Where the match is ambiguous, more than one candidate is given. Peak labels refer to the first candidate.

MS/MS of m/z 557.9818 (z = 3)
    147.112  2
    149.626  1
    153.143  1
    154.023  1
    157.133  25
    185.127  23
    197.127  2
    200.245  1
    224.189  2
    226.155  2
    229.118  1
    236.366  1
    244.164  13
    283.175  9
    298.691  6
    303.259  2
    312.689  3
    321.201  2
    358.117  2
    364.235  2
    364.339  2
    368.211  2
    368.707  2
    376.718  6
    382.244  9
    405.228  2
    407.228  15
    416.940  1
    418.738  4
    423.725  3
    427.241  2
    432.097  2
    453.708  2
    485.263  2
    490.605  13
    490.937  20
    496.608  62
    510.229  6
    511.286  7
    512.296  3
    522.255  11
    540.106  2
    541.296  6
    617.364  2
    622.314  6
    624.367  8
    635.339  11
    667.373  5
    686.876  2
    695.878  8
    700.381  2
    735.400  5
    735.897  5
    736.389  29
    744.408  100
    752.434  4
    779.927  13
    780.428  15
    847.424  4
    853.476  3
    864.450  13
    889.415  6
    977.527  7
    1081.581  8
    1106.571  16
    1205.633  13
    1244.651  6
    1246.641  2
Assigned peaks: 147.11 -> y(1)+ | 244.16 -> y(2)+ | 407.23 -> y(3)+ | 522.26 -> y(4)+ | 635.34 -> y(5)+ | 736.39 -> y(6)+ | 864.45 -> y(7)+ | 977.53 -> y(8)+ | 1106.57 -> y(9)+ | 1205.63 -> y(10)+ | 667.37 -> y(11)++ | 695.88 -> y(12)++ | 744.41 -> y(13)++ | 496.61 -> y(13)+++ | 779.93 -> y(14)++ | 185.13 -> b(2)+ | 226.16 -> y(2)-H2O+ | 847.42 -> y(7)-NH3+ | 423.73 -> y(7)-H2O++ | 686.88 -> y(12)-H2O++ | 735.40 -> y(13)-H2O++ | 735.90 -> y(13)-NH3++ | 157.13 -> a(2)+ | 229.12 -> VE internal | 283.18 -> PGK internal | 382.24 -> PGKV internal | 511.29 -> PGKVE internal | 624.37 -> PGKVEI internal | 780.43 -> y(14)++ 13C
Shortlist:
1. IAPGKVEIQTIDYPK 99%
PTMs: none; Elemental formula: C77H126N18O23; Theoretical neutral mass: 1670.9243 Da; Share of listed intensity explained: 76%; Backbone bonds with an ion: 14 of 14; Taxon: Ferrimicrobium acidiphilum; Measured neutral mass: 1670.924 Da; Termini: one end was not made by the enzyme

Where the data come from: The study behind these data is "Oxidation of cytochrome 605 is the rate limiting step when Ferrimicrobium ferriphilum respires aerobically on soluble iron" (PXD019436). The sample originates from Ferrimicrobium acidiphilum DSM 19497. Conditions of this sample: strain: DSM 19497; material: cells. Proteins were subjected to digestion with trypsin. Setup: Orbitrap Fusion, HCD.